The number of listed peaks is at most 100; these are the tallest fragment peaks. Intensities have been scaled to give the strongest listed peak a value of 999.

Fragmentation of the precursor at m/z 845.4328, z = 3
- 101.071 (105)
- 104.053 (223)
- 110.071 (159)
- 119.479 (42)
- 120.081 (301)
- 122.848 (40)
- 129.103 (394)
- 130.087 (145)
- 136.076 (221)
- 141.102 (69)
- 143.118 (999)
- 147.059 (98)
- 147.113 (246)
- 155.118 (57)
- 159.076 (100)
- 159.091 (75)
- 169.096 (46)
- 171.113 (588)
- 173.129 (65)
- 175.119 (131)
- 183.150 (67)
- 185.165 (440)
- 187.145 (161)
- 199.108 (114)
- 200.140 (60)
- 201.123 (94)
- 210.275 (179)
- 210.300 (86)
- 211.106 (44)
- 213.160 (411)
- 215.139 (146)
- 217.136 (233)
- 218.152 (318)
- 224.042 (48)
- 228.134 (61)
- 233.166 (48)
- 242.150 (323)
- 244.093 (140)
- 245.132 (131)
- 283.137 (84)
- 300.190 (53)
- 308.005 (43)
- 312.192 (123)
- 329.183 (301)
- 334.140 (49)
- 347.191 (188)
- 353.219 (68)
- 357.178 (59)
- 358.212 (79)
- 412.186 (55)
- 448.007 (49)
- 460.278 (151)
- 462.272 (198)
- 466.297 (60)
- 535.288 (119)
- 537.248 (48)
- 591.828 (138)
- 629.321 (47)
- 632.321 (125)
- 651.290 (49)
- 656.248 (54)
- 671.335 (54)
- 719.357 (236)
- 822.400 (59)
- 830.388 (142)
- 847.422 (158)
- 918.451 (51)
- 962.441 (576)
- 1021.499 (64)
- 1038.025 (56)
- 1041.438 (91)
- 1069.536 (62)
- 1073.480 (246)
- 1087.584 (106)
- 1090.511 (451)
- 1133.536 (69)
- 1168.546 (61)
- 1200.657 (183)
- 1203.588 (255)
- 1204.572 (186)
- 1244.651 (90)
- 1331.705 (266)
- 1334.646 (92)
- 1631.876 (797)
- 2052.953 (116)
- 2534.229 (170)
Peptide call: GIASN(+0.98)GKPFLTLMLQDQSGDIEAK
How sure: high
Chemical formula: C110H180N28O38S | Mass error: +1.2 ppm | Backbone bonds with an ion: 16 of 23 | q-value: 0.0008 | Source protein: 3'-5' exoribonuclease YhaM (yhaM, O07521) | Location: 26-49 | Observed mass: 2533.277 Da
Explained peaks: y1 147.11, y2 218.15, y3 347.19, y4 460.28, y6 632.32, y7 719.36, y8 847.42, y9 962.44, y10 1090.51, y11 1203.59, y12 1334.65, b2 171.11, b3 242.15, b4 329.18, b7 629.32, b11 1087.58, b12 1200.66, b13 1331.71, b20++ 1038.03, y1-H2O 129.10, y1-NH3 130.09, y2-H2O 200.14, y2-NH3 201.12, y8-NH3 830.39, y10-NH3 1073.48, y10-NH3++ 537.25, b11-H2O++ 535.29, b12-H2O++ 591.83, a2 143.12, int AS 159.08, int LT-CO 187.15, int LT 215.14, int LM-CO 217.14, int QD 244.09, int LM 245.13, int LQD 357.18, int PFL 358.21, immonium Q 101.07, immonium M 104.05, immonium F 120.08

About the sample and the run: The sample was prepared from Bacillus subtilis subsp. subtilis str. 168. Conditions of this sample: strain: 168. The peptides come from proteins digested with trypsin. Recorded on Q Exactive.